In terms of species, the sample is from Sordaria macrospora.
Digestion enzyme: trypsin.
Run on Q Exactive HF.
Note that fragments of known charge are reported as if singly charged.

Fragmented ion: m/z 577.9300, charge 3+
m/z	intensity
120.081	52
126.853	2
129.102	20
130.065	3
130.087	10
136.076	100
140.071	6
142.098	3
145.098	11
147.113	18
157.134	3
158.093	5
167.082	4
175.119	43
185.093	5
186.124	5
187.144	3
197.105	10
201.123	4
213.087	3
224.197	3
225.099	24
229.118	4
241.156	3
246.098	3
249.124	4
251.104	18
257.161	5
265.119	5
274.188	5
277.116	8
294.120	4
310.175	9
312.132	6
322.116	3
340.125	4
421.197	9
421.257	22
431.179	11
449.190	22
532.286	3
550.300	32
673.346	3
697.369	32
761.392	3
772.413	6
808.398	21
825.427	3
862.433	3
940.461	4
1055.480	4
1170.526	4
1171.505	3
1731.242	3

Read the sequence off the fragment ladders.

Precursor record: m/z 577.9300 | charge 3+ | neutral mass 1730.768 Da.

y series read C-terminus first; origin at water plus a proton (19.018):
y1 175.119: +156.101 = R
y2 274.188: +99.069 = V
y3 421.257: +147.069 = F
y4 550.300: +129.043 = E
y5 697.369: +147.069 = F
y6 825.427: +128.058 = Q
y7 940.461: +115.034 = D
y8 1055.480: +115.019 = D
Gap from the last y ion to MH+: 676.30 = a gap that this step does not resolve

The b series is read from the N-terminus and starts from a proton (1.007):
b2 225.099: +224.092 = a gap that may be H + S (this step gives no order)
b3 312.132: +87.033 = S
b4 449.190: +137.058 = H

b 449.190 plus y 1055.480 differs from the neutral mass plus two protons by 228.11 = a gap that may be D + L/I, or E + V, or M + P (this step gives no order)

So far the sequence reads (224.092 Da)SH(228.11 Da)DDQFEFVR, with masses in place of the unread parts.

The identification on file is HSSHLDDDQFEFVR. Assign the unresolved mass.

HS weighs 224.091, for the gap of 224.092.
LD weighs 228.111, for the gap of 228.11.
Total: 1730.765 Da calculated, 1730.768 Da from the precursor.

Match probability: 0.99
Marked peaks:
- immonium F, 120.081
- y_1, 175.119
- y_5, 697.369
- y_4, 550.300
- b_2, 225.099
- y_3, 421.257
- b_4, 449.190
- y_6-NH3, 808.398
- b_4-H2O, 431.179
- a_2, 197.105
- a_4, 421.197
- b_3, 312.132
- y_2-NH3, 257.161
- y_2, 274.188
- y_1-NH3, 158.093
- y_8, 1055.480
- internal LD-CO, 201.123
- internal LD, 229.118
- b_3-H2O, 294.120
- y_7, 940.461
- y_6, 825.427
- y_4-H2O, 532.286